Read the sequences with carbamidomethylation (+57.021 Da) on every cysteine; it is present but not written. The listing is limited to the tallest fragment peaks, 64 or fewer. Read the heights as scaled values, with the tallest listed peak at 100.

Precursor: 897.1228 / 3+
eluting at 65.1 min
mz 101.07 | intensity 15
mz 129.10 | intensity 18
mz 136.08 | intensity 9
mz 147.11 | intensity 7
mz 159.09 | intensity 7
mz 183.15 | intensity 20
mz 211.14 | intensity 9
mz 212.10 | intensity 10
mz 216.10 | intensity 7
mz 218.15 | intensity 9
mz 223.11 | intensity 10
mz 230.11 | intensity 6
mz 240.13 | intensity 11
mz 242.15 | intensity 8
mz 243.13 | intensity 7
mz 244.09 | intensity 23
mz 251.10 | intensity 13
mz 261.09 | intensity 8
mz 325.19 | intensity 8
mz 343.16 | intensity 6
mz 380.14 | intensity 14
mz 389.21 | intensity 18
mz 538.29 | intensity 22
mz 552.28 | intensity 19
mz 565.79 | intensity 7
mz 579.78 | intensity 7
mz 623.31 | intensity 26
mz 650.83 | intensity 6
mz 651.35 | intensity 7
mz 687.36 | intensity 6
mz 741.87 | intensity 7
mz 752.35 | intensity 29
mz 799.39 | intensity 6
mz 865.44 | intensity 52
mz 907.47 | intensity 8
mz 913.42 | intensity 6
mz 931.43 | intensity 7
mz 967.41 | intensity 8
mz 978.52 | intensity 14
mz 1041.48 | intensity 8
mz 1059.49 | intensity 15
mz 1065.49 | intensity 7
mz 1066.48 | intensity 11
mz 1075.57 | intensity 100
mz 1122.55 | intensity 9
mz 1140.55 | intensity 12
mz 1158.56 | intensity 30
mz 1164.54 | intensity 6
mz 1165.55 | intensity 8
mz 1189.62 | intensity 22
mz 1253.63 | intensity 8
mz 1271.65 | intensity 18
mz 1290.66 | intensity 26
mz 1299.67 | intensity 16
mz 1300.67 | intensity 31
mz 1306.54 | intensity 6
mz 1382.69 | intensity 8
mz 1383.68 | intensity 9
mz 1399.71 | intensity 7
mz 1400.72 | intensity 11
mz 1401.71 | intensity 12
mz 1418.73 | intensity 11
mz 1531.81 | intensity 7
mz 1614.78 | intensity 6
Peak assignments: Q immonium at 101.07, y1-H2O at 129.10, Y immonium at 136.08, y1 at 147.11, internal-PI-CO at 183.15, internal-PI at 211.14, internal-NP at 212.10, internal-TN at 216.10, y2 at 218.15, internal-QT at 230.11, b2-H2O at 240.13, internal-IQ at 242.15, internal-LE at 243.13, internal-DQ at 244.09, internal-NPI at 325.19, internal-DQV at 343.16, y4 at 389.21, y10 2+ at 538.29, y5 at 552.28, b11 2+ at 579.78, y6 at 623.31, b7 at 687.36, b14-H2O 2+ at 741.87, y7 at 752.35, y8 at 865.44, b9-H2O at 913.42, b9 at 931.43, y9 at 978.52, b10-H2O at 1041.48, b10 at 1059.49, y10 at 1075.57, b11-H2O at 1140.55, b11 at 1158.56, y11 at 1189.62, b12-H2O at 1253.63, b12 at 1271.65, y12 at 1290.66, b13-NH3 at 1382.69, b13 at 1399.71, y13-H2O at 1400.72, y13-NH3 at 1401.71, y13 at 1418.73, y14 at 1531.81, b15 at 1614.78
Ranked matches: {"EKTGGTLEDQVIQTNPILEAYGNAK": "90%"}
Modifications: none | Error: -5.2 ppm | Bonds covered: 16 of 24 | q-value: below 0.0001 | Source protein: Myosin heavy chain, striated muscle-like isoform X1 (LOC116299520, A0A6P8IE54) | Position in protein: 206-230 | Stretches of unproven order: E1-L7, E8-D9, G22-N23

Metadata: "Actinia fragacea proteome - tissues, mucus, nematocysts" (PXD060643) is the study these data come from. This sample is of Actinia fragacea origin. Recorded for this sample: material: nematocysts; extract: SDT buffer protein extract, trypsin digest. The digest was prepared with trypsin. The spectra were recorded on Q Exactive HF.